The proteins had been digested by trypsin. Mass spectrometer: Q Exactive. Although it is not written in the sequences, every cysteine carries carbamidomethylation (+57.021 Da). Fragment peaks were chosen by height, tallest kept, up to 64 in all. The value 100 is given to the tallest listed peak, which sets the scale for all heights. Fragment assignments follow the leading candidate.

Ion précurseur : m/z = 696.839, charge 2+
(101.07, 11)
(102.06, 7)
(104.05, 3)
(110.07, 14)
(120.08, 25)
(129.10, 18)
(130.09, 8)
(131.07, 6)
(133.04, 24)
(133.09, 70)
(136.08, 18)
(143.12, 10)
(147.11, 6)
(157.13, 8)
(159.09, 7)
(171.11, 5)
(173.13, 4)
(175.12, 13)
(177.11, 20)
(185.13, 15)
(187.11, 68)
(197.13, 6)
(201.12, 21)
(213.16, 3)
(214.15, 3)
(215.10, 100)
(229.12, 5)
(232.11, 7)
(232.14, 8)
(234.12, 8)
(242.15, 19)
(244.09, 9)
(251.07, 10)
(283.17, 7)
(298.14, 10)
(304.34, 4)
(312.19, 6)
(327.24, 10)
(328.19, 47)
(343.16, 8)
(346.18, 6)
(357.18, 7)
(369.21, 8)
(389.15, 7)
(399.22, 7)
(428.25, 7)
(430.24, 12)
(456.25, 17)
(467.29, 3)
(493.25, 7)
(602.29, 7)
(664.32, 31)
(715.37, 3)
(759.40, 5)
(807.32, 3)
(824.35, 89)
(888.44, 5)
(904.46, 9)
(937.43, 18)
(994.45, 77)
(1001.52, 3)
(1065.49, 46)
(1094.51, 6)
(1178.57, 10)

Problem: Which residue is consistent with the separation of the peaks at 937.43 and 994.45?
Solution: The distance between the peaks is 57.02, which fits the residue mass of glycine (G), 57.02.

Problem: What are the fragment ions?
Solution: 215.10 b2, 824.35 y7, 994.45 y9, 187.11 a2, 328.19 b3, 1065.49 y10, 664.32 y6, 120.08 immonium F, 133.04 immonium C(cam), 242.15 int LAG, 937.43 y8, 456.25 b5, 185.13 int LA, 175.12 y1, 1178.57 y11, 143.12 int GI-CO, 157.13 int LA-CO, 232.14 y2, 399.22 b4, 428.25 a5, 493.25 y4, 346.18 y3, 171.11 int GI, 807.32 y7-NH3, 213.16 int VL

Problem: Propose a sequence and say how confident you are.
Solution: DVLAGICGNFNGR
Probability: 99%

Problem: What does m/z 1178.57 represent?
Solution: m/z 1178.57 is y11: the last 11 residues (LAGICGNFNGR), charge 1+.